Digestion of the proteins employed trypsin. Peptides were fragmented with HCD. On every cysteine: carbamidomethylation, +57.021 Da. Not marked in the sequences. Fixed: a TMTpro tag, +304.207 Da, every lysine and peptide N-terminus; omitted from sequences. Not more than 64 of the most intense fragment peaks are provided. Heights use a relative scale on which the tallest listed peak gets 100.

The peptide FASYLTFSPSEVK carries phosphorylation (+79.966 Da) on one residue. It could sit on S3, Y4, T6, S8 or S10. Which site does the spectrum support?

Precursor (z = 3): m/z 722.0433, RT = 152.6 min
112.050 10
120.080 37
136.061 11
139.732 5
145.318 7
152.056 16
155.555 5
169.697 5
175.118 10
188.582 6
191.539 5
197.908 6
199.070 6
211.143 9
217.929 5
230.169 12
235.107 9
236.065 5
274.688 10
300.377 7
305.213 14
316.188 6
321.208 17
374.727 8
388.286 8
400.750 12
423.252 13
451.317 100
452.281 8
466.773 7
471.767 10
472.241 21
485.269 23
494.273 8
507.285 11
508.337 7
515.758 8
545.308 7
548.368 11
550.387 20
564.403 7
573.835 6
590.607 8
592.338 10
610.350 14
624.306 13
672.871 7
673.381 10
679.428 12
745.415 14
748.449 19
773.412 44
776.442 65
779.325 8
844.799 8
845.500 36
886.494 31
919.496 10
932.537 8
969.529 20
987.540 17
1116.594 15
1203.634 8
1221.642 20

Site = S10; peptide = FASYLTFSPS[Phospho]EVK. Ion(s) y5^2+ at 472.241 and b8 at 1221.642: match for S10, no match for S8. Putting the modification on S10 matches y5^2+ at 472.241, b6 at 987.540 and b8 at 1221.642; putting it on T6 does not. Checked against y5^2+ at 472.241, b4 at 773.412 and b5 at 886.494: S10 fits, no fit for Y4.

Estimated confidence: 0.99
Explained peaks: y1 = 451.32 | b4 = 773.41 | imm F = 120.08 | y5-H3PO4 = 845.50 | b5 = 886.49 | y5^2+ = 472.24 | y2 = 550.39 | b8 = 1221.64 | b6-H2O = 969.53 | y4-H3PO4 = 748.45 | b6 = 987.54 | b7-H2O = 1116.59 | b3 = 610.35 | cleaved tag = 305.21 | a4 = 745.42 | y5-H3PO4^2+ = 423.25 | y3 = 679.43 | b3-H2O = 592.34 | FS internal = 235.11 | b8-H2O = 1203.63 | b1 = 452.28 | y4-H3PO4^2+ = 374.73 | y6-H3PO4 = 932.54 | y6^2+ = 515.76 | y6-H3PO4^2+ = 466.77